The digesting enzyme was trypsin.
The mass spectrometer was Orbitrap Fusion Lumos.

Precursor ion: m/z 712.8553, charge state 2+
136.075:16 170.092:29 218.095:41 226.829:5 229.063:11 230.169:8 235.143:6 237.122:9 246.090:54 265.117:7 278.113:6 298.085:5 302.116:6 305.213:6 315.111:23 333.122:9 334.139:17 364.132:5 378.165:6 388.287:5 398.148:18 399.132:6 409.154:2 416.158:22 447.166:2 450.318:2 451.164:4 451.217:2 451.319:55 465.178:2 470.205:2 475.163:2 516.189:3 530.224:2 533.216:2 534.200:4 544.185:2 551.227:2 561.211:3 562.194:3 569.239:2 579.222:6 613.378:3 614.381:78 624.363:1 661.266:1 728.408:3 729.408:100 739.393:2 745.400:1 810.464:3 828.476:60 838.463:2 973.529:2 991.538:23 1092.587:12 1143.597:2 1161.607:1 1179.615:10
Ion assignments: y1 +K[TMTpro] = 451.32 | y2 +Y = 614.38 | y3 +D = 729.41 | y4 +V = 828.48 | y5 +Y = 991.54 | y6 +T = 1092.59 | y7 +S = 1179.62 | b2 +NM = 246.09 | b3 +S = 333.12 | y4-H2O = 810.46 | y5-H2O = 973.53 | y7-H2O = 1161.61 | b2-NH3 = 229.06 | b3-H2O = 315.11 | b4-H2O = 416.16 | b5-H2O = 579.22 | a2 = 218.10 | TY-CO internal = 237.12 | TY internal = 265.12 | YVD internal = 378.17 | STYV internal = 451.22 | imm Y = 136.08 | cleaved tag = 305.21
Putative peptide: NMSTYVDYK[TMTpro]
Match confidence: 99%
Could also be: none
Molecular formula: C57[13C]7H98N12[15N]2O20S | Calculated monoisotopic mass: 1423.6978 Da | Precursor mass error: -1.2 ppm | Share of listed intensity explained: 77% | Bonds covered: 7 of 8 | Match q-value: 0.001 | Stretches of unproven order: N1-M2